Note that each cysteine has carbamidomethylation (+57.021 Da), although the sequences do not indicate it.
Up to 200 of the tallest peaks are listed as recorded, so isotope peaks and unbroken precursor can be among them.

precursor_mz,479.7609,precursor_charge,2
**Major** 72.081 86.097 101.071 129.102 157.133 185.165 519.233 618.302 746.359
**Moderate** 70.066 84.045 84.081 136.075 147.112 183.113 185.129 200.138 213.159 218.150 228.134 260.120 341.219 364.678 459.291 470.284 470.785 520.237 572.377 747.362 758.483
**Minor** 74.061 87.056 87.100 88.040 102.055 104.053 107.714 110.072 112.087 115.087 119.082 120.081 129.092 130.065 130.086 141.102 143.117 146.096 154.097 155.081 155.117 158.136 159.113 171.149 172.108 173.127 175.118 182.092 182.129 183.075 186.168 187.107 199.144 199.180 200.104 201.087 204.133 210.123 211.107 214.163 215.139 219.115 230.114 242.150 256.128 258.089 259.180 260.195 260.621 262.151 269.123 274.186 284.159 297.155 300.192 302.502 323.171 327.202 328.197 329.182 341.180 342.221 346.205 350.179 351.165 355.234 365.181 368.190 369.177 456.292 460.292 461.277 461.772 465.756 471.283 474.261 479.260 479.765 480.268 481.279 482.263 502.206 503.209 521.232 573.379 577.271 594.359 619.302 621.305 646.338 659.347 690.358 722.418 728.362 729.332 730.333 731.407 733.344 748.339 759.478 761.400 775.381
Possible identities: {"LVQVPCSR": "very strong"}
Mods: only the fixed ones
Calculated mass: 957.5066 Da
Intensity explained: 54%
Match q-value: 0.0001
From protein: Rab proteins geranylgeranyltransferase component A (100116455, A0A7M7G2A1)
Protein's organism: Nasonia vitripennis
Fragment assignments: 70.066 -> Imm-P; 72.081 -> Imm-V; 84.045 -> Imm-Q-17; 86.097 -> Imm-L/I; 87.100 -> Imm-L/I 13C; 101.071 -> Imm-Q; 112.087 -> Imm-R-17; 175.118 -> y1; 185.165 -> a2; 186.168 -> a2 13C; 200.138 -> int(VQ-28); 213.159 -> b2; 214.163 -> b2 13C; 228.134 -> int(VQ); 258.089 -> int(PC); 260.120 -> y4(2+); 260.621 -> y4(2+) 13C; 262.151 -> y2; 327.202 -> int(VQV); 341.219 -> b3; 342.221 -> b3 13C; 364.678 -> y6-18(2+); 365.181 -> y6-18(2+) 13C; 502.206 -> y4-17; 503.209 -> y4-17 13C; 519.233 -> y4; 520.237 -> y4 13C; 618.302 -> y5; 619.302 -> y5 13C; 729.332 -> y6-17; 730.333 -> y6-17 13C; 746.359 -> y6; 747.362 -> y6 13C

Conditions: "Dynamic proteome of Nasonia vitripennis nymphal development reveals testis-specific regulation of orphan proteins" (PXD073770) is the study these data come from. Sample source (organism): Nasonia vitripennis. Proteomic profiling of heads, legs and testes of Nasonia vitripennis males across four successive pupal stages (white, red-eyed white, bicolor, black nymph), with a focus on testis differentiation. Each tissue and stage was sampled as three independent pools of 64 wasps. Digested with trypsin. The instrument in this experiment was Q Exactive HF.